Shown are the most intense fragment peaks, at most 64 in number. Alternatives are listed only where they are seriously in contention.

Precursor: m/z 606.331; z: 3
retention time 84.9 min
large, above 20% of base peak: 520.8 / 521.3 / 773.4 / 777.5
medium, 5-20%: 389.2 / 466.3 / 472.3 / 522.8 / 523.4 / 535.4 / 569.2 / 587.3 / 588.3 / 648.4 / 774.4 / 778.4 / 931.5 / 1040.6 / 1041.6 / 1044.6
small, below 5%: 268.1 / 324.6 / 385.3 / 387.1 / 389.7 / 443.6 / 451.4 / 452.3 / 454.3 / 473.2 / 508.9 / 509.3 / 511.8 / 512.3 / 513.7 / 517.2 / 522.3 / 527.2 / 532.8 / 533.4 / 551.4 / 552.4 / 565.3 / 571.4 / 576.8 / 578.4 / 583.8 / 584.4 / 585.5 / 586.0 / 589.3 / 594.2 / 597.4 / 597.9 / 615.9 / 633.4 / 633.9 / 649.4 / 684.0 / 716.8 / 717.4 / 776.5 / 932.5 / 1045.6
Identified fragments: {"385.3": "y3", "587.3": "y5", "773.4": "y6", "387.1": "y6++", "1040.6": "y9", "520.8": "y9++", "535.4": "b2", "648.4": "b3", "777.5": "b4", "931.5": "b6", "466.3": "b6++", "1044.6": "b7", "522.8": "b7++", "615.9": "b8++", "716.8": "b10++", "569.2": "y5-H2O", "649.4": "b3 iso1", "774.4": "y6 iso1", "778.4": "b4 iso1", "932.5": "b6 iso1", "1041.6": "y9 iso1", "1045.6": "b7 iso1"}
Candidate peptides:
#1 [+304.2071]-TELEPGLWDSPLR | 0.99
Theoretical neutral mass: 1815.9692 Da
Intensity explained: 66%
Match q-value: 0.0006
Protein match: Glutathione hydrolase proenzyme (KY5_6696, A0A291QJS0)
Protein positions: 521-533
Taxon: Streptomyces formicae
Measured neutral mass: 1815.971 Da
Specificity: one end was not made by the enzyme
Residues the ladder does not order: T1-E2, P5-G6, D9-S10, P11-R13

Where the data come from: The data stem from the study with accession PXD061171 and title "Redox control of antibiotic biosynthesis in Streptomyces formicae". The sample is from Streptomyces formicae. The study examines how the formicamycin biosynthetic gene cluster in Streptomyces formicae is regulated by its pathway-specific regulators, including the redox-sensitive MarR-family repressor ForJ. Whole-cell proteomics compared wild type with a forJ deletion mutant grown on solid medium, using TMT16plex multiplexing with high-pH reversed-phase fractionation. Sample details: material: whole-cell biomass; medium: SFM agar; time: 5 days growth. Digested with trypsin. Acquisition details: instrument Orbitrap Eclipse, fragmentation CID. Fragment tolerance: 0.5 m/z.